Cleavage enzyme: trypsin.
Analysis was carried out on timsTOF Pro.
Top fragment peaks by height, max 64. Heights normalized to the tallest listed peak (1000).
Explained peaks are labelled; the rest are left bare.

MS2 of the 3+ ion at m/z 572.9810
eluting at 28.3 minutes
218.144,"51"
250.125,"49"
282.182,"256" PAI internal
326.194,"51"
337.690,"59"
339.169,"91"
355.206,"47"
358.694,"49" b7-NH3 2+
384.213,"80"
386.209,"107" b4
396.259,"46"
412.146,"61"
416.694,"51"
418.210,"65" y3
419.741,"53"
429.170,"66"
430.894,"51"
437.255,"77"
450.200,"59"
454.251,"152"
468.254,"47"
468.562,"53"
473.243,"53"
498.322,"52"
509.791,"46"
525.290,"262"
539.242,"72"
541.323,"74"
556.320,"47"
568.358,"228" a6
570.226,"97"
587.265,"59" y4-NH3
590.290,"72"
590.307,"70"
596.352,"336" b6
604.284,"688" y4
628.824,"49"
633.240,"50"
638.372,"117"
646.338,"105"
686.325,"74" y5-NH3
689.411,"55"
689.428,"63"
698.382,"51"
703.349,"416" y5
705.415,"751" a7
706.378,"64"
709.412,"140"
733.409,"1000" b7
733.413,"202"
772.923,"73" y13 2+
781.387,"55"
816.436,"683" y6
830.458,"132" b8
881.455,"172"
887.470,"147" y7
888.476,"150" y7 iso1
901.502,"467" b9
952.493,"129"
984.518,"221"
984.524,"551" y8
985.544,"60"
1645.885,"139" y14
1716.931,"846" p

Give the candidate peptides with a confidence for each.
ATGRPIHPAIVWQDR
Estimated confidence: 0.99

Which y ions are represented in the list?
y3, y4, y5, y6, y7, y8, y13 and y14.

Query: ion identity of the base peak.
The peak at m/z 733.409 belongs to b7, i.e. the first 7 residues (ATGRPIH), charge 1+.